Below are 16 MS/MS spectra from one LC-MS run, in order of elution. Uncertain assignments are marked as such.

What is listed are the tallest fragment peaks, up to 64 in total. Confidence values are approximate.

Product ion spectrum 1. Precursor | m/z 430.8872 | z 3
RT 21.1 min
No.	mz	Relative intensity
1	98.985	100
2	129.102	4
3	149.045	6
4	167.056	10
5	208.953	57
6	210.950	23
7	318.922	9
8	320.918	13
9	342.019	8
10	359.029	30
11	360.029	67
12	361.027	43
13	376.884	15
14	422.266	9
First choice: unknown

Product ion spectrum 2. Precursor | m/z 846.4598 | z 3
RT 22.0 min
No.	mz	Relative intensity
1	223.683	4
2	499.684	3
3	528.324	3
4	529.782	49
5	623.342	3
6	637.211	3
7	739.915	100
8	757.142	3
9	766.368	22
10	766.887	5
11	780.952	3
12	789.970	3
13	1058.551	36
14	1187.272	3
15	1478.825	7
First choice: no reliable match

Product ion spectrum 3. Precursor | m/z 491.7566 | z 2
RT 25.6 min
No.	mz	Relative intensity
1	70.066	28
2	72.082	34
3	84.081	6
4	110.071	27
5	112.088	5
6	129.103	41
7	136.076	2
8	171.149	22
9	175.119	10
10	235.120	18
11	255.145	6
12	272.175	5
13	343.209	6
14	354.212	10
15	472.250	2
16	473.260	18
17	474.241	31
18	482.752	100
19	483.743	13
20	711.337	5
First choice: QPREEAPR (0.85); or something unlisted (0.15)
Mods: none
Peaks accounted for: [(175.119, "y1"), (272.175, "y2"), (343.209, "y3"), (472.250, "y4"), (711.337, "b6"), (255.145, "y2-NH3"), (482.752, "prec-H2O++"), (70.066, "imm P"), (112.088, "imm R-NH3")]

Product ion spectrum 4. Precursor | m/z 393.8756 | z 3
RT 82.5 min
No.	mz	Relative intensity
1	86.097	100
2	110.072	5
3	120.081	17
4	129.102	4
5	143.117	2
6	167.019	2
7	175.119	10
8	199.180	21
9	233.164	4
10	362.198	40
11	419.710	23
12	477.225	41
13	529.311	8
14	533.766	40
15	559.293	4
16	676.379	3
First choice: ILDDFSTGRR (0.98)
Mods: none
Peaks accounted for: [(175.119, "y1"), (362.198, "y6++"), (419.710, "y7++"), (477.225, "y8++"), (533.766, "y9++"), (559.293, "y5-NH3"), (199.180, "a2"), (86.097, "imm L/I"), (120.081, "imm F")]

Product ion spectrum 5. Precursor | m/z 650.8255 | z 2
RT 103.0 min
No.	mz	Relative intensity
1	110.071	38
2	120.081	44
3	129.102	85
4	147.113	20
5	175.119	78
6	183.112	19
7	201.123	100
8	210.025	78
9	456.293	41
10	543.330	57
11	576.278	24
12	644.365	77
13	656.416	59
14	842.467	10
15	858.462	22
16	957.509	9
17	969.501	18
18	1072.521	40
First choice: EVDDGELSPALR (0.95)
Mods: none
Peaks accounted for: [(175.119, "y1"), (456.293, "y4"), (543.330, "y5"), (656.416, "y6"), (842.467, "y8"), (957.509, "y9"), (1072.521, "y10"), (201.123, "a2")]

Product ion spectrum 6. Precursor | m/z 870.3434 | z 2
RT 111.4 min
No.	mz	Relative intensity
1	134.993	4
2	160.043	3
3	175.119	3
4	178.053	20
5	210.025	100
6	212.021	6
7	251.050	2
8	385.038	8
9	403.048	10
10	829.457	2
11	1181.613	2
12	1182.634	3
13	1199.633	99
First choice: none found

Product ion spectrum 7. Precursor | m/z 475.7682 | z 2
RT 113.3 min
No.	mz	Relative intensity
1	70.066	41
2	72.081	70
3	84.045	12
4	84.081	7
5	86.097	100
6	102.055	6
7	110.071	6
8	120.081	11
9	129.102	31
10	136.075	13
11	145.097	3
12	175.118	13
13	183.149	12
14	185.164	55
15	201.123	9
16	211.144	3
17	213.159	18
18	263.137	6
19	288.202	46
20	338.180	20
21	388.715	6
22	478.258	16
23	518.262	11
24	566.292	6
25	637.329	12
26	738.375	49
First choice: VLTYADLR (0.70); or something unlisted (0.30)
Peaks accounted for: [(175.118, "y1"), (288.202, "y2"), (637.329, "y5"), (738.375, "y6"), (213.159, "b2"), (185.164, "a2"), (72.081, "imm V"), (86.097, "imm L/I"), (136.075, "imm Y")]

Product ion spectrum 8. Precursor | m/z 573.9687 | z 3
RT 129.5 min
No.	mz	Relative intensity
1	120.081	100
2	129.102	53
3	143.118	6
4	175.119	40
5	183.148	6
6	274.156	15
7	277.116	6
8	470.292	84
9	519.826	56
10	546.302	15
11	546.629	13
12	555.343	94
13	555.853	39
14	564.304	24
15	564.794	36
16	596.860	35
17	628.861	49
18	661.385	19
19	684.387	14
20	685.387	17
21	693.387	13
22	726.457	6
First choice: not identified

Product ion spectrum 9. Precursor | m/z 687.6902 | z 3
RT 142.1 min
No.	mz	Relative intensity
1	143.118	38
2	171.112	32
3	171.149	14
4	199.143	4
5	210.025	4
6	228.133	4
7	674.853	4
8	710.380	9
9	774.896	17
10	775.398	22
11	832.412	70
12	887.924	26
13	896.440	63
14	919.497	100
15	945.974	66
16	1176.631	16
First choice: AVVQDEAWREQQLYLGR (0.90)
Mods: none
Peaks accounted for: [(674.853, "y10++"), (710.380, "y11++"), (774.896, "y12++"), (832.412, "y13++"), (896.440, "y14++"), (945.974, "y15++"), (171.112, "b2"), (887.924, "y14-NH3++"), (143.118, "a2"), (171.149, "internal VV-CO"), (199.143, "internal VV"), (228.133, "internal VQ"), (775.398, "y12++ iso1")]

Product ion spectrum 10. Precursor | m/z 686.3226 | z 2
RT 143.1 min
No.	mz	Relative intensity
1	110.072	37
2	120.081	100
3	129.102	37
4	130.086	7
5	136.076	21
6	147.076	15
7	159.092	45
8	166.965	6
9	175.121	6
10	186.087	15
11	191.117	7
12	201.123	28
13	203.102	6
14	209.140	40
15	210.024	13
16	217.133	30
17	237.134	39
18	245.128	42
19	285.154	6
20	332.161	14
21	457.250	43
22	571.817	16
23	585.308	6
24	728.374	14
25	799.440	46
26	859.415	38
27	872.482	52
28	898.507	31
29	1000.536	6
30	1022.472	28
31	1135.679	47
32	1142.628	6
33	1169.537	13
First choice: TTFYMFDRYK (0.90)
Mods: none
Peaks accounted for: [(728.374, "y5"), (859.415, "y6"), (1022.472, "y7"), (1169.537, "y8"), (203.102, "b2"), (129.102, "y1-H2O"), (130.086, "y1-NH3"), (332.161, "b3-H2O"), (120.081, "imm F"), (136.076, "imm Y")]

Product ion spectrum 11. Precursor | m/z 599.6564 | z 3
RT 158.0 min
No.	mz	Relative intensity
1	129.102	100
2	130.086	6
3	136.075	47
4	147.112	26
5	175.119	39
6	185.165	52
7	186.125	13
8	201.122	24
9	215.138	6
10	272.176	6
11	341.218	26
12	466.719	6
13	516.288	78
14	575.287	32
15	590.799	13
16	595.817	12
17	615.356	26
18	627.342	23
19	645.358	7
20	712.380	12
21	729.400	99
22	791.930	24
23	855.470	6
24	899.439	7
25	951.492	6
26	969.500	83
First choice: DIRLEIDGGVNVNNIR (0.90)
Mods: none
Peaks accounted for: [(175.119, "y1"), (516.288, "y4"), (615.356, "y5"), (729.400, "y6"), (627.342, "b5"), (969.500, "b9"), (712.380, "y6-NH3"), (951.492, "b9-H2O"), (201.122, "a2")]

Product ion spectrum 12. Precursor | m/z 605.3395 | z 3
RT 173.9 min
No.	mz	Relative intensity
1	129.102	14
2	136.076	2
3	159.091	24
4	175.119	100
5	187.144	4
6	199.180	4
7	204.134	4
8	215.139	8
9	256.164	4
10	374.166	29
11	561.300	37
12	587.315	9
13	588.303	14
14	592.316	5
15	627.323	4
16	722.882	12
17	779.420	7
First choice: none found

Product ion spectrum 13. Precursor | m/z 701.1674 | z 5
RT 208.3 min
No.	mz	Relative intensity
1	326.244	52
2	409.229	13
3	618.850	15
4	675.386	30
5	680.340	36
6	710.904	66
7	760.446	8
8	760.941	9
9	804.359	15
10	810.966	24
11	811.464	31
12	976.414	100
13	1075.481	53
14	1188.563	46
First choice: unidentified

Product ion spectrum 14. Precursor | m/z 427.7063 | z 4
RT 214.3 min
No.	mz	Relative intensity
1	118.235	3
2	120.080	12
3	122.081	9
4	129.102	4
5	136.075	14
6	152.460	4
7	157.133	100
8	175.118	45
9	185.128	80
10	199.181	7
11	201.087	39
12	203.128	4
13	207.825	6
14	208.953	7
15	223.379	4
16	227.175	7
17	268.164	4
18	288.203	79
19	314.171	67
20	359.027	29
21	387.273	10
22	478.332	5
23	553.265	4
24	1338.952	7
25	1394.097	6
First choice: unassigned

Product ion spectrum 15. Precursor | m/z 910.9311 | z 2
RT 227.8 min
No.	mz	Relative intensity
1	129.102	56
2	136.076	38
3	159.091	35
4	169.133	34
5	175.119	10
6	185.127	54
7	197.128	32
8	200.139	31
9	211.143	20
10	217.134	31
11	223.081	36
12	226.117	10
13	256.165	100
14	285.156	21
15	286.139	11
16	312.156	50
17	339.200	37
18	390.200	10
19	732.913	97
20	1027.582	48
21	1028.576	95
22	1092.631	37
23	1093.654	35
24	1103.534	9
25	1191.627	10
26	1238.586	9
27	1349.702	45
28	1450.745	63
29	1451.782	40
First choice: no peptide assigned

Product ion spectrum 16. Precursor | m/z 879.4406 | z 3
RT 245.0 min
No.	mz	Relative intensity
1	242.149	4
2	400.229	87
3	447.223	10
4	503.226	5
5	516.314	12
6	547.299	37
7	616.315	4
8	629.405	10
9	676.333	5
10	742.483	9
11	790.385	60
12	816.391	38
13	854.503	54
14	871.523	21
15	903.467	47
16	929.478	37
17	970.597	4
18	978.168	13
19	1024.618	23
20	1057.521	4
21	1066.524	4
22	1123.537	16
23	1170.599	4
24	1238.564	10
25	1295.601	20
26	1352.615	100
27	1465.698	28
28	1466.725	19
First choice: ATQM(ox)ALDAIQILGGNGYINEFPAGR (0.90)
Mods: oxidation on M4
Peaks accounted for: [(400.229, "y4"), (547.299, "y5"), (676.333, "y6"), (790.385, "y7"), (903.467, "y8"), (1066.524, "y9"), (1123.537, "y10")]

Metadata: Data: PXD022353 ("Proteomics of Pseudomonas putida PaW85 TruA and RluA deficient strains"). Species: Pseudomonas putida KT2440. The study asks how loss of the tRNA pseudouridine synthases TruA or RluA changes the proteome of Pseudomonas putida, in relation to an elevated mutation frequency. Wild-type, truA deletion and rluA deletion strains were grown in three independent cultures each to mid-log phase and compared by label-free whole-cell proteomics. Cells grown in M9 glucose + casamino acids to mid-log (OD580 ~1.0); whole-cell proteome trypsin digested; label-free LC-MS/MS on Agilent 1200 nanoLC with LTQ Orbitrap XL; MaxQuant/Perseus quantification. Digest: trypsin. The instrument used was LTQ Orbitrap XL.